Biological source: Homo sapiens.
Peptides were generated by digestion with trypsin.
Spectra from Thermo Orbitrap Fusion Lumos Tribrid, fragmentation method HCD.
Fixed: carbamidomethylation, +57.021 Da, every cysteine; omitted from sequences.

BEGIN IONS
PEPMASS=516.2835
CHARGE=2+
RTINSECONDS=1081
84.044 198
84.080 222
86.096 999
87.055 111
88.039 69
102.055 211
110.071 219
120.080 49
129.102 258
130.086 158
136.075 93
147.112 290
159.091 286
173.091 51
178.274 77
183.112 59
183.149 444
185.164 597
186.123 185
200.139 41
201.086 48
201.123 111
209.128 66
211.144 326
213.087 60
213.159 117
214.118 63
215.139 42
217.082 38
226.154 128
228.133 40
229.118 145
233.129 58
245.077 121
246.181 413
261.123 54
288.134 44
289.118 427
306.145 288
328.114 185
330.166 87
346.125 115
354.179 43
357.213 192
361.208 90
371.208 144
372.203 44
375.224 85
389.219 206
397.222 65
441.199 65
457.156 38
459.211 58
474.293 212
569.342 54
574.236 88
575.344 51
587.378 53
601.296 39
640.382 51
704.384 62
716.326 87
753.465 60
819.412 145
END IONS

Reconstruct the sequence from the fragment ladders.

Given a precursor m/z of 516.2835 and a charge of 2+, the neutral mass equals 1030.552 Da.

y ions read from the C-terminal end; the starting point is water plus a proton (19.018):
y1 147.112: +128.094 = K
y2 246.181: +99.069 = V
y3 361.208: +115.027 = D
y4 474.293: +113.085 = L/I
y5 575.344: +101.051 = T
y6 704.384: +129.040 = E
y7 819.412: +115.028 = D
From the end of the y ladder to the whole peptide (MH+): 212.15 = perhaps L/I + V (order unknown)

From these steps alone: [gap 212.15]DETLDVK. L = Leu or Ile.

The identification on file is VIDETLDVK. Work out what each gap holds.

- VI: calculated 212.152, observed 212.15
Its calculated mass is 1030.555 Da, and the precursor gives 1030.552.

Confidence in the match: very high
Explained peaks: 147.11 is y1, 246.18 is y2, 361.21 is y3, 474.29 is y4, 575.34 is y5, 704.38 is y6, 819.41 is y7, 213.16 is b2, 129.10 is y1-H2O, 130.09 is y1-NH3, 185.16 is a2, 328.11 is int. DET-H2O, 330.17 is int. TLD, 346.13 is int. DET, 459.21 is int. IDET, 84.04 is immonium E-H2O, 84.08 is immonium K-NH3, 86.10 is immonium L/I, 88.04 is immonium D, 102.06 is immonium E